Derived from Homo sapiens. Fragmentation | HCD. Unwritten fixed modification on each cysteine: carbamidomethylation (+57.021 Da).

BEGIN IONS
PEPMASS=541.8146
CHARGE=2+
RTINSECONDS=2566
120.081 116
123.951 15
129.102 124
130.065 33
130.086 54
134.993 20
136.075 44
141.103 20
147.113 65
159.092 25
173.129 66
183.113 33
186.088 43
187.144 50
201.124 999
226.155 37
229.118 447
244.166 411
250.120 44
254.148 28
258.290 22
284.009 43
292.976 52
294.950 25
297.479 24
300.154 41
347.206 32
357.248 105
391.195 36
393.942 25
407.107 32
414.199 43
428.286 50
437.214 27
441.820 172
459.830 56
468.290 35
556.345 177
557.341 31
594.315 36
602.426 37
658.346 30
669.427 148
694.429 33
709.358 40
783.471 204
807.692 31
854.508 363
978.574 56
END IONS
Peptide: DLANIQALPK
Conf.: 99%
Elemental formula: C48H83N13O15
Precursor error: +1.4 ppm
Matched intensity: 71%
From protein: AFG2-interacting ribosome maturation factor (AIRIM, Q9NX04)
Position in protein: 167-176
Measured neutral mass: 1081.615 Da
Fragment matches: y1-H2O at 129.102, y1-NH3 at 130.086, y1 at 147.113, int. AN at 186.088, a2 at 201.124, y2-H2O at 226.155, b2 at 229.118, y2 at 244.166, b3 at 300.154, y3 at 357.248, b4 at 414.199, y4 at 428.286, y5 at 556.345, y6 at 669.427, y7 at 783.471, y8 at 854.508